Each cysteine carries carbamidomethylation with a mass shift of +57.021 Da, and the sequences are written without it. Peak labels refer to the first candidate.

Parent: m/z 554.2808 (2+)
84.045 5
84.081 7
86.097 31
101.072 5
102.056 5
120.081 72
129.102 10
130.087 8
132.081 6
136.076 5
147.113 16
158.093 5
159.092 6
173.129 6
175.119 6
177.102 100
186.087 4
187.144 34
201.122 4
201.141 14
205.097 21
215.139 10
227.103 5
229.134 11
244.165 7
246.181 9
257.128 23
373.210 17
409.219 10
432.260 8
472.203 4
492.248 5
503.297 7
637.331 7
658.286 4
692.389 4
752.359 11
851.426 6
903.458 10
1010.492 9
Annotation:
147.113 → y_1
246.181 → y_2
432.260 → y_3
503.297 → y_4
903.458 → y_8
205.097 → b_2
129.102 → y_1-H2O
130.087 → y_1-NH3
658.286 → b_7-H2O
177.102 → a_2
84.081 → Imm-K-NH3
86.097 → Imm-L/I
120.081 → Imm-F
159.092 → Imm-W
Ranking: {"GFGDDIAWVK": 0.99}
Mass error: +6.7 ppm
Source protein: Thioredoxin domain-containing protein (txdc-12.1, Q9NA78)
Residues: 32-41
Organism: Caenorhabditis elegans
Precursor neutral mass: 1106.547 Da

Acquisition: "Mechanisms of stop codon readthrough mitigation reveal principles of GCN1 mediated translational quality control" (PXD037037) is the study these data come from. The study's record names Caenorhabditis elegans and Homo sapiens. enzyme=trypsin. Run on Q Exactive HF, fragmented with HCD.